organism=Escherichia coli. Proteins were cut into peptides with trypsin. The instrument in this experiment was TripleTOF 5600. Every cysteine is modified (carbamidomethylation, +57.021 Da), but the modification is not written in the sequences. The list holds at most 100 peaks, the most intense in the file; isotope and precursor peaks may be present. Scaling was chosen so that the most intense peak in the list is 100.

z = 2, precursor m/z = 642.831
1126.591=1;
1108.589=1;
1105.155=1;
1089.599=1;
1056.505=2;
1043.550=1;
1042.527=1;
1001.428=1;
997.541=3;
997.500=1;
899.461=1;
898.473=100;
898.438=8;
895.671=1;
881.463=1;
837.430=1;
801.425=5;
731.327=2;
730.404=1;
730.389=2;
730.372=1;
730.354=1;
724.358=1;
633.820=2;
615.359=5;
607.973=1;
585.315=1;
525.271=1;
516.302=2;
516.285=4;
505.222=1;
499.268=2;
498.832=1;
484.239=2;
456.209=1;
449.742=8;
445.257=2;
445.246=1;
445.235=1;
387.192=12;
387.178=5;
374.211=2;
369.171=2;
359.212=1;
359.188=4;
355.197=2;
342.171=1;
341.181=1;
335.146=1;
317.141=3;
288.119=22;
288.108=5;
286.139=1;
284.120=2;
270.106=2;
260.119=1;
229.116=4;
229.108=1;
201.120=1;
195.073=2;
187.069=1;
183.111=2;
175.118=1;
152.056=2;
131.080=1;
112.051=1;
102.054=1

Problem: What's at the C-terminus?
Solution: Arginine (R).

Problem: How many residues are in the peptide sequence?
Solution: It has 13 residues.

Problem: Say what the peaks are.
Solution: 175.118 [y1 +R], 374.211 [y3 +QA], 445.246 [y4 +A], 516.285 [y5 +A], 615.359 [y6 +V], 730.389 [y7 +D], 801.425 [y8 +A], 898.473 [y9 +P], 449.742 [y9^2], 997.541 [y10 +V], 499.268 [y10^2], 1126.591 [y11 +E], 288.119 [b3 +TGE], 387.192 [b4 +V], 484.239 [b5 +P], 881.463 [y9-NH3], 1108.589 [y11-H2O], 270.106 [b3-H2O], 369.171 [b4-H2O], 131.080 [a2], 260.119 [a3], 633.820 [parent-H2O^2], 229.116 [EV internal], 286.139 [GEV internal], 102.054 [imm(E)]

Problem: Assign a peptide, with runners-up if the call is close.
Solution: TGEVPADVAAQAR
Probability correct: 99%

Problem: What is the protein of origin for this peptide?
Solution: 2-iminobutanoate/2-iminopropanoate deaminase (ridA, P0AF93), residues 39 to 51.

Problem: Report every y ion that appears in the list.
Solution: y1, y3, y4, y5, y6, y7, y8, y9, y10 and y11.

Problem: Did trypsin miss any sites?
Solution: No missed cleavages.